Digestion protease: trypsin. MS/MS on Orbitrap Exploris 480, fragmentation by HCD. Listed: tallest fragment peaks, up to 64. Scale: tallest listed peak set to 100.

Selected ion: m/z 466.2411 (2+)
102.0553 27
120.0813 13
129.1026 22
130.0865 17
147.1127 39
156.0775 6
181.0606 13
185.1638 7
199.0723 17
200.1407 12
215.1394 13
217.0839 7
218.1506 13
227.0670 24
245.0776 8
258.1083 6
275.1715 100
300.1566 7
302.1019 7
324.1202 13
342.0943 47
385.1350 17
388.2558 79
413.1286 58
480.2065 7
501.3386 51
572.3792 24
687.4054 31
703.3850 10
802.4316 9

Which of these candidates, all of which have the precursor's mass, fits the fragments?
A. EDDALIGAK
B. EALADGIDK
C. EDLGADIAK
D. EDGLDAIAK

Best fit: A
How many b and y ions match? 9 for A, 2 for B, 5 for C and 6 for D.

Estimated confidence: secure
Annotation: 102.06 -> a1 | 129.10 -> y1-H2O | 130.09 -> y1-NH3 | 147.11 -> y1 | 200.14 -> y2-H2O | 217.08 -> a2 | 218.15 -> y2 | 227.07 -> b2-H2O | 245.08 -> b2 | 275.17 -> y3 | 300.16 -> internal-DAL | 342.09 -> b3-H2O | 388.26 -> y4 | 413.13 -> b4-H2O | 501.34 -> y5 | 572.38 -> y6 | 687.41 -> y7 | 802.43 -> y8